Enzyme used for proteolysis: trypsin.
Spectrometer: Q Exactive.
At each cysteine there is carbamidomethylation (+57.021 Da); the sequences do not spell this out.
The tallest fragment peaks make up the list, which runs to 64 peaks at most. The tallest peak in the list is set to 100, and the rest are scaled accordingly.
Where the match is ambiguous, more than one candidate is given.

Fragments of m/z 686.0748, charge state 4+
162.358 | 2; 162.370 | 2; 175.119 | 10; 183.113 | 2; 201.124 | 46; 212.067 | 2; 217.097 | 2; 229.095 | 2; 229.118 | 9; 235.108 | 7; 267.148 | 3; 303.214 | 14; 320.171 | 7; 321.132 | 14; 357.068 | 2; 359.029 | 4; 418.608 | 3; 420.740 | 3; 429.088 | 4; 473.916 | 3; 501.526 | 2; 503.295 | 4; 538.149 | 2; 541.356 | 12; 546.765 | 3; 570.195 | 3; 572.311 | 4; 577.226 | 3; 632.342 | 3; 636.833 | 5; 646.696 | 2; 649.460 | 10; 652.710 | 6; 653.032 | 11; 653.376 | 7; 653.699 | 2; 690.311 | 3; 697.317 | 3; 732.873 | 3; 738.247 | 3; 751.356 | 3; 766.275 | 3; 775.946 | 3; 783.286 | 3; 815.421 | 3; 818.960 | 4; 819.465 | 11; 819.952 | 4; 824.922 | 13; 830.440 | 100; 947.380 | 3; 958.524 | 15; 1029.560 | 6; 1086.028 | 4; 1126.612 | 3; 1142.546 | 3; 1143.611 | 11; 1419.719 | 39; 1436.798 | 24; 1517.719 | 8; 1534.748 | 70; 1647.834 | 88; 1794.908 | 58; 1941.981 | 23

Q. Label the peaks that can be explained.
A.
175.119: y1 +R
303.214: y2 +K
503.295: y4 +AE
632.342: y5 +E
830.440: y7 +PT
958.524: y8 +K
1029.560: y9 +A
1143.611: y10 +N
572.311: y10 2+
636.833: y11 2+ +E
1419.719: y12 +F
473.916: y12 3+
1534.748: y13 +D
1647.834: y14 +L
1794.908: y15 +F
1941.981: y16 +F
1142.546: y20 2+
229.118: b2 +DI
947.380: b9
1517.719: y13-NH3
815.421: y14-H2O 2+
783.286: b8-NH3
201.124: a2
229.095: NN internal

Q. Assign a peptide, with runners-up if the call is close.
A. DIDNNGGNFFLDFENAKPTEAEKR [almost certain]

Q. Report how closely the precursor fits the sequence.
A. The error is -1.0 ppm, given a calculated m/z of 686.0755.

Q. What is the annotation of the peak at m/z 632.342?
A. m/z 632.342, ion y5, the last 5 residues (EAEKR), charge 1+.

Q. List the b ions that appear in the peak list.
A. b2 and b9.

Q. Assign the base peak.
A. At m/z 830.440 the ion is y7, which denotes the last 7 residues (PTEAEKR), charge 1+.